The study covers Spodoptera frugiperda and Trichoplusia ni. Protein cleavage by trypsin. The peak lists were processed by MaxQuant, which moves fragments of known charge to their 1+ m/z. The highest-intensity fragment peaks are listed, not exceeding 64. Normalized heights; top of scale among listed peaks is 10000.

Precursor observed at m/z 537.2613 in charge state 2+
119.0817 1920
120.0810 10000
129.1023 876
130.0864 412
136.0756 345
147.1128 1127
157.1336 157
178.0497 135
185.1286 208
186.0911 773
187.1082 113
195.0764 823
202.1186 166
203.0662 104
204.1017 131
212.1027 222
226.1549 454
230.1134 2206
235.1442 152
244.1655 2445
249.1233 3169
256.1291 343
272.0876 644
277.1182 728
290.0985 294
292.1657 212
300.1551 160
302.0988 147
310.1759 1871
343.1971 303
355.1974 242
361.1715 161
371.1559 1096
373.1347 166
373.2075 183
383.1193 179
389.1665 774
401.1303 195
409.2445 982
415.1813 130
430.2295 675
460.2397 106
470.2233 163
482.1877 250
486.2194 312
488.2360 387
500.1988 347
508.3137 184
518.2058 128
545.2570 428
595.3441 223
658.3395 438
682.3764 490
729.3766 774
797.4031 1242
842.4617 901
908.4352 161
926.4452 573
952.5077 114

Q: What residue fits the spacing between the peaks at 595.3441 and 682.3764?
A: Gap 87.0323: serine (S), residue mass 87.0320.

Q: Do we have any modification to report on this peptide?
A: No modifications to list.

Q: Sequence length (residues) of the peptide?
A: The peptide is 9 residues long.

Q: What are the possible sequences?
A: FEDSSVVYK, probability 0.99

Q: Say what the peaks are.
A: {"147.1128": "y1 +K", "310.1759": "y2 +Y", "409.2445": "y3 +V", "508.3137": "y4 +V", "595.3441": "y5 +S", "682.3764": "y6 +S", "797.4031": "y7 +D", "926.4452": "y8 +E", "277.1182": "b2 +FE", "129.1023": "y1-H2O", "130.0864": "y1-NH3", "292.1657": "y2-H2O", "908.4352": "y8-H2O", "249.1233": "a2", "187.1082": "internal-SV", "203.0662": "internal-DS", "272.0876": "internal-DSS-H2O", "290.0985": "internal-DSS", "373.2075": "internal-SSVV", "389.1665": "internal-DSSV", "120.0810": "immonium F", "136.0756": "immonium Y"}